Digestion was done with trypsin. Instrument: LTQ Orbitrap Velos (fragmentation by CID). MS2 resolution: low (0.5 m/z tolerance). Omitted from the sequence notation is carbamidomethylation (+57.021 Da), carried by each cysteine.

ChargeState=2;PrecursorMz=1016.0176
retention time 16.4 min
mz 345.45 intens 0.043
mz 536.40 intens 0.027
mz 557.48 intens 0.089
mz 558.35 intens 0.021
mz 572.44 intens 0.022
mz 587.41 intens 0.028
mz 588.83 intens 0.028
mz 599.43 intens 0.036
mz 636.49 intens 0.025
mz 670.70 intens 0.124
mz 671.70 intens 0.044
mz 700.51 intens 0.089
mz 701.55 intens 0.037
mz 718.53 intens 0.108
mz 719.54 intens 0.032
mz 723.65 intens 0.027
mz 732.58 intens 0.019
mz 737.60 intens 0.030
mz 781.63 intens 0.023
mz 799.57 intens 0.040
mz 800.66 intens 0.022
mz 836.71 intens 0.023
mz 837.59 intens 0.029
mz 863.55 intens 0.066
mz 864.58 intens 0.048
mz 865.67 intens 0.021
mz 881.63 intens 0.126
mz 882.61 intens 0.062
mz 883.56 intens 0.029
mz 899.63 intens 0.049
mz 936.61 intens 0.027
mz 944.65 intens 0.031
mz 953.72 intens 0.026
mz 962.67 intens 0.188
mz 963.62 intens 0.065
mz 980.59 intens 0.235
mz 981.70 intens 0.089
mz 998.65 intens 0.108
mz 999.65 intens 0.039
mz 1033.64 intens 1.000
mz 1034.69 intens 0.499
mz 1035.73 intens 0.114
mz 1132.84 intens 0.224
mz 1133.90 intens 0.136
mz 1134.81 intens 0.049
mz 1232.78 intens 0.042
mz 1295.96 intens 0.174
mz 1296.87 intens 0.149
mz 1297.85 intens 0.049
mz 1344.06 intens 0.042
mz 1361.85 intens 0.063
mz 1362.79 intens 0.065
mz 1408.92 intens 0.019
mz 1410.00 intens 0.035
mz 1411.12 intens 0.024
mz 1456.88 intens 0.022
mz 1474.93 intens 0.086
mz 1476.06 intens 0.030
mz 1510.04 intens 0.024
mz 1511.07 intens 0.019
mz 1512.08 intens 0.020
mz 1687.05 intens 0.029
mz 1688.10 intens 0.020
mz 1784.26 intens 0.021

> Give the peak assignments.
345.45: y3 +AVR; 557.48: y5 +PD; 670.70: y6 +L; 799.57: y7 +E; 936.61: y8 +H; 1033.64: y9 +P; 1132.84: y10 +V; 1295.96: y11 +Y; 1408.92: y12 +L; 1510.04: y13 +T; 899.63: b8; 998.65: b9 +V; 1232.78: b11 +PH; 1361.85: b12 +E; 1474.93: b13 +L; 1687.05: b15 +PD; 781.63: y7-H2O; 718.53: b7-H2O; 881.63: b8-H2O; 980.59: b9-H2O; 1456.88: b13-H2O; 558.35: y5+i; 671.70: y6+i; 800.66: y7+i; 981.70: b9-H2O+i; 999.65: b9+i; 1034.69: y9+i; 1133.90: y10+i; 1296.87: y11+i; 1362.79: b12+i; 1476.06: b13+i; 1511.07: y13+i; 1688.10: b15+i

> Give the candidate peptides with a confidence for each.
TFDGTTLYVPHELPDAVR 0.99

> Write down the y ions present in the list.
y3, y5, y6, y7, y8, y9, y10, y11, y12 and y13.

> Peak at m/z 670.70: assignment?
That peak, m/z 670.70, is y6: the last 6 residues (LPDAVR), charge 1+.